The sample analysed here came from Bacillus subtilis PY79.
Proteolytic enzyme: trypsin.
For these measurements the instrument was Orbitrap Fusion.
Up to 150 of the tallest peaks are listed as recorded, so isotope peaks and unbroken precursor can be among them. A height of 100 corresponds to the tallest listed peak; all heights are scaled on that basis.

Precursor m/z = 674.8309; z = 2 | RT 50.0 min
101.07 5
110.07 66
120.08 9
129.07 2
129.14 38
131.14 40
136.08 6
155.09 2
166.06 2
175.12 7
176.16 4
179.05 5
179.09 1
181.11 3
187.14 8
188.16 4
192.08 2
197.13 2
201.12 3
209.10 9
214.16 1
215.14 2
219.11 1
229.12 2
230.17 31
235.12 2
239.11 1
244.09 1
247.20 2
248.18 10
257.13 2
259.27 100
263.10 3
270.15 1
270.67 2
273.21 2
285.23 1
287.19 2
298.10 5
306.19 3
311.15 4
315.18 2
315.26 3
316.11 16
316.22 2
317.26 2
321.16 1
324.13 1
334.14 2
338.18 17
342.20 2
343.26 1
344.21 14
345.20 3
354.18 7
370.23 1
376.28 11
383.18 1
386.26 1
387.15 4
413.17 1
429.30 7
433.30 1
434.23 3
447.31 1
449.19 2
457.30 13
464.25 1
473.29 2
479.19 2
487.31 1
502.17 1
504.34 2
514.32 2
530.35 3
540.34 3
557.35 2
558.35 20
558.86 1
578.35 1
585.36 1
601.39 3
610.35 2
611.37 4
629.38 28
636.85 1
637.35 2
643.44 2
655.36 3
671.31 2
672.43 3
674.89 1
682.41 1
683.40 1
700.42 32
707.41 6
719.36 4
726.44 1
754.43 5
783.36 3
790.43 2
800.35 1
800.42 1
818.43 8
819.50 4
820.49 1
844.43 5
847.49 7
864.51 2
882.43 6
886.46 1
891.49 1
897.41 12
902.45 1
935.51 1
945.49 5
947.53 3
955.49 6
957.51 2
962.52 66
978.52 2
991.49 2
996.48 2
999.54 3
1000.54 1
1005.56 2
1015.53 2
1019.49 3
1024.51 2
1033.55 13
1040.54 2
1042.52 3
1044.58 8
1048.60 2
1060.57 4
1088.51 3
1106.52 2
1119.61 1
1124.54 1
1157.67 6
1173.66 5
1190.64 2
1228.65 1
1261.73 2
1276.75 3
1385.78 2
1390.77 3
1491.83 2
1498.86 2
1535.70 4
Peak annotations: 179.05 (y1 +C[Carbamidomethyl]); 316.11 (y2 +H); 387.15 (y3 +A); 502.17 (y4 +D); 344.21 (b1 +[TMT6plex]-N); 457.30 (b2 +L); 558.35 (b3 +T); 629.38 (b4 +A); 700.42 (b5 +A); 847.49 (b6 +F); 962.52 (b7 +D); 1033.55 (b8 +A); 298.10 (y2-18); 540.34 (b3-18); 611.37 (b4-18); 682.41 (b5-18); 683.40 (b5-17); 945.49 (b7-17); 316.22 (a1); 429.30 (a2); 530.35 (a3); 601.39 (a4); 672.43 (a5); 819.50 (a6); 1005.56 (a8); 181.11 (int(AH-28)); 187.14 (int(LT-28)); 197.13 (int(LT-18)); 209.10 (int(AH)); 215.14 (int(LT)); 219.11 (int(AF)); 263.10 (int(FD)); 324.13 (int(DAH)); 334.14 (int(AFD)); 110.07 (Imm-H); 120.08 (Imm-F); 230.17 (tag ion); 129.14 (reporter); 131.14 (reporter)
Ranking:
* [TMT6plex]-NLTAAFDAHC[Carbamidomethyl]: 0.99
Mass error: +2.1 ppm
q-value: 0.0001
Protein: Bacilliredoxin BrxA (brxA, P54170)
Species: Bacillus subtilis
Precursor neutral mass: 1347.647 Da